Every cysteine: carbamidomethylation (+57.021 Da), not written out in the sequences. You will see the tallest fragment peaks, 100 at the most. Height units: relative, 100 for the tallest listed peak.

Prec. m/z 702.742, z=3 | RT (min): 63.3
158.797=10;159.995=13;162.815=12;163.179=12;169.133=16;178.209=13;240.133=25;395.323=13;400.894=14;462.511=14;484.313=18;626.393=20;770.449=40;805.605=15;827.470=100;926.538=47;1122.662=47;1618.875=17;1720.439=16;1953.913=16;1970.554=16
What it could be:
* VTGLLVAVCAPVVGGSPVAALR - strong, 90%
Modifications: only the fixed ones
Formula: C94H164N26O26S
Matched intensity: 60%
Source protein: Cobalamin biosynthesis protein CobD (cobD, A0R0A0)
Position in protein: 202-223
Organism: Mycolicibacterium smegmatis
Order not shown by the fragments: V1-L5, V6-A10, P11-V12, G15-S16, P17-R22
Fragment annotation: 626.393 (y6), 770.449 (y8), 827.470 (y9), 926.538 (y10), 1122.662 (y12), 484.313 (b5), 240.133 (b3-H2O)

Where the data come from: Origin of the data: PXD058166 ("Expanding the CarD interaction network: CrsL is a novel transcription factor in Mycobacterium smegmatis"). Species of origin: Mycolicibacterium smegmatis. The sample: material: cells; genotype: wild type (untagged); time: stationary phase (24 h); medium: Middlebrook 7H9 with 0.2% glycerol and 0.05% Tween 80; extract: anti-FLAG immunoprecipitation eluate. Protein cleavage by trypsin. Note that the data were acquired on Orbitrap Fusion Lumos with HCD fragmentation.